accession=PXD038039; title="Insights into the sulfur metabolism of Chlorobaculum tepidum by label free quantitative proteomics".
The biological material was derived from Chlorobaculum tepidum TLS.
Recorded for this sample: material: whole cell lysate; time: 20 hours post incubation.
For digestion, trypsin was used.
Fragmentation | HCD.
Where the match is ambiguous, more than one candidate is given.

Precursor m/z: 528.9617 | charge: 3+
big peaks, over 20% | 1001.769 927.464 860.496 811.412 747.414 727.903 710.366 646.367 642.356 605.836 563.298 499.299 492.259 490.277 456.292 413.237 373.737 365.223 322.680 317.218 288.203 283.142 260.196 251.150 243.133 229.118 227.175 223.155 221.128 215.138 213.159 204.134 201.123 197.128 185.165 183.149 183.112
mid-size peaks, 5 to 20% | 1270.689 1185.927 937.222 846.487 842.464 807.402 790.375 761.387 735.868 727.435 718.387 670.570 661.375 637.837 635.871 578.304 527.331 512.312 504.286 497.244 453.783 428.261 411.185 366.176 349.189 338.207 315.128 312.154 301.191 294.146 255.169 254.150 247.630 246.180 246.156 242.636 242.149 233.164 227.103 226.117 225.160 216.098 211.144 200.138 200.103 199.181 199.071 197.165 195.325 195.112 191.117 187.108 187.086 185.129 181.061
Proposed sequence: HLKPGQITFAVM[Oxidation]AR - confident, 99%
Elemental formula: C71H117N21O18S; Monoisotopic mass: 1583.8606 Da; Bond coverage: 7 of 13; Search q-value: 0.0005; From protein: Probable pyruvoyl-dependent arginine decarboxylase (pdaD, Q8KEX0); Residues: 60-73; Organism: Chlorobaculum tepidum; Precursor neutral mass: 1583.863 Da; Order not fixed by the main ion series: H1-L2, K3-Q6, V11-M12, A13-R14
Fragment annotation: y7-CH4SO (747.414) | y7 (811.412) | y6-CH4SO (646.367) | b6-NH3^2+ (322.680) | b2 (251.150) | y6 (710.366) | y5-CH4SO (499.299) | y5 (563.298) | y4 (492.259) | a2 (223.155) | y8-CH4SO (860.496) | y4-CH4SO (428.261) | b6 (661.375) | y2 (246.156)